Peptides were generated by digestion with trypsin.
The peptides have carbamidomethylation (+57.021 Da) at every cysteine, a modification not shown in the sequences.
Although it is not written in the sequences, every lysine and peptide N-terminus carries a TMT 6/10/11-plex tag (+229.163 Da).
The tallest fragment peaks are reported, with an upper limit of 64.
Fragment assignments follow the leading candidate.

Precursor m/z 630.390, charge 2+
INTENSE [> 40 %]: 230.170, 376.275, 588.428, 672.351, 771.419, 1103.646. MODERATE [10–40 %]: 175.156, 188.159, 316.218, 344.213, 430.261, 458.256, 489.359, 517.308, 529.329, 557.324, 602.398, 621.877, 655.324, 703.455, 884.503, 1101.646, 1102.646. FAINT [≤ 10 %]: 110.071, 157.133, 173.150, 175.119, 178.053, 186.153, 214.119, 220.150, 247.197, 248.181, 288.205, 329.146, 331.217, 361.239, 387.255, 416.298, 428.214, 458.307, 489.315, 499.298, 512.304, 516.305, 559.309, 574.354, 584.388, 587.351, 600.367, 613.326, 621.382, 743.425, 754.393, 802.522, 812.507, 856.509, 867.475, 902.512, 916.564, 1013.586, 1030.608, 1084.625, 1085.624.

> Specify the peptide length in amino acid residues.
It has 7 residues.

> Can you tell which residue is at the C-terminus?
K, that is, lysine.

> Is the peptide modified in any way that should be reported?
None.

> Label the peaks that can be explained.
376.275: y1+ +K | 489.359: y2+ +I | 588.428: y3+ +V | 703.455: y4+ +D | 802.522: y5+ +V | 916.564: y6+ +N | 344.213: b1+ +N | 458.256: b2+ +N | 557.324: b3+ +V | 672.351: b4+ +D | 771.419: b5+ +V | 884.503: b6+ +I | 655.324: b4-NH3+ | 754.393: b5-NH3+ | 867.475: b6-NH3+ | 316.218: a1+ | 430.261: a2+ | 529.329: a3+ | 743.425: a5+ | 856.509: a6+ | 621.382: parent-H2O++ | 621.877: parent-NH3++ | 214.119: internal-NV | 329.146: internal-NVD | 428.214: internal-NVDV | 230.170: cleaved tag

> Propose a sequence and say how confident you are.
#1 NNVDVIK: 0.99

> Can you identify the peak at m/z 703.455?
The peak at m/z 703.455 is y4+: the last 4 residues (DVIK), charge 1+.

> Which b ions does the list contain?
b1, b2, b3, b4, b5 and b6.

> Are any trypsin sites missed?
No, none.